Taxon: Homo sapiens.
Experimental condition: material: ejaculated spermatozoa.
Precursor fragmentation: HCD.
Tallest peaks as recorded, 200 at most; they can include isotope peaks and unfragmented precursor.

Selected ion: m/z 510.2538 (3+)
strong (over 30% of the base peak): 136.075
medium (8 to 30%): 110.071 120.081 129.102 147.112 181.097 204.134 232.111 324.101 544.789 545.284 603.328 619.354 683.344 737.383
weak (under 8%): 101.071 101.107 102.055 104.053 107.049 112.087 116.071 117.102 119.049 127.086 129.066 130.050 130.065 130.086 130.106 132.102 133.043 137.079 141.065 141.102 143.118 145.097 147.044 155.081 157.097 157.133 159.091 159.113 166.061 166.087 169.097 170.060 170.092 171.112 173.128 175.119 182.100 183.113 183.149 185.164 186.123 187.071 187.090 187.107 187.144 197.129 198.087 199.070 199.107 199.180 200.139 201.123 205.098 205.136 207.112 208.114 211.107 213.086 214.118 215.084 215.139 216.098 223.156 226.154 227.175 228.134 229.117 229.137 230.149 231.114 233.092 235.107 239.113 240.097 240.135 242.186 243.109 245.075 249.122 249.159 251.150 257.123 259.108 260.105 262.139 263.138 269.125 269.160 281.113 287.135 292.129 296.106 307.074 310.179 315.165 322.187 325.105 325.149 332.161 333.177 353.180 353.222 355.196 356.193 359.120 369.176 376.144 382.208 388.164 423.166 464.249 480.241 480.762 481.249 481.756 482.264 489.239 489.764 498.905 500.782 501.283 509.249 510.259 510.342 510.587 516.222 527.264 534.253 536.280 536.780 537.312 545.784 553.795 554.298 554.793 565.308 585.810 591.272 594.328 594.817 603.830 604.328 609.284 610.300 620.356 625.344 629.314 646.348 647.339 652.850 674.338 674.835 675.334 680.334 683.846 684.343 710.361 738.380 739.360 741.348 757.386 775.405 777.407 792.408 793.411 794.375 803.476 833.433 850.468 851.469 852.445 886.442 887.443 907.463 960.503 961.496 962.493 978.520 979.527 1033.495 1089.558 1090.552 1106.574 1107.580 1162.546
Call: YC[Carbamidomethyl]VQQLKEFEGK
Match confidence: 99%
Other candidates: none found
Mods: carbamidomethylation on C2 | Molecular formula: C68H105N17O21S | Theoretical neutral mass: 1527.7392 Da | Precursor mass error: +0.3 ppm | Cleavages seen: 11 of 11 | Precursor neutral mass: 1527.740 Da
Annotation: {"147.112": "y1", "204.134": "y2", "333.177": "y3", "480.241": "y4", "609.284": "y5", "737.383": "y6", "850.468": "y7", "978.520": "y8", "489.764": "y8++", "1106.574": "y9", "553.795": "y9++", "603.328": "y10++", "683.344": "y11++", "324.101": "b2", "423.166": "b3", "129.102": "y1-H2O", "130.086": "y1-NH3", "186.123": "y2-H2O", "187.107": "y2-NH3", "315.165": "y3-H2O", "232.111": "y4-NH3++", "591.272": "y5-H2O", "833.433": "y7-NH3", "960.503": "y8-H2O", "961.496": "y8-NH3", "480.762": "y8-H2O++", "1089.558": "y9-NH3", "544.789": "y9-H2O++", "545.284": "y9-NH3++", "594.328": "y10-H2O++", "594.817": "y10-NH3++", "674.338": "y11-H2O++", "674.835": "y11-NH3++", "296.106": "a2", "187.071": "int EG", "200.139": "int VQ-CO", "228.134": "int VQ", "242.186": "int LK", "257.123": "int QQ", "260.105": "int C[Carbamidomethyl]V", "356.193": "int VQQ", "388.164": "int C[Carbamidomethyl]VQ", "516.222": "int C[Carbamidomethyl]VQQ", "534.253": "int KEFE", "101.071": "imm. Q", "101.107": "imm. K", "102.055": "imm. E", "120.081": "imm. F", "133.043": "imm. C(cam)", "136.075": "imm. Y", "137.079": "imm. Y isotope", "205.136": "y2 isotope", "229.137": "int VQ isotope", "325.105": "b2 isotope", "545.784": "y9-NH3++ isotope", "554.298": "y9++ isotope", "603.830": "y10++ isotope", "604.328": "y10++ 2nd isotope", "675.334": "y11-NH3++ isotope", "683.846": "y11++ isotope", "684.343": "y11++ 2nd isotope", "738.380": "y6 isotope", "851.469": "y7 isotope", "962.493": "y8-NH3 isotope", "979.527": "y8 isotope", "1107.580": "y9 isotope"}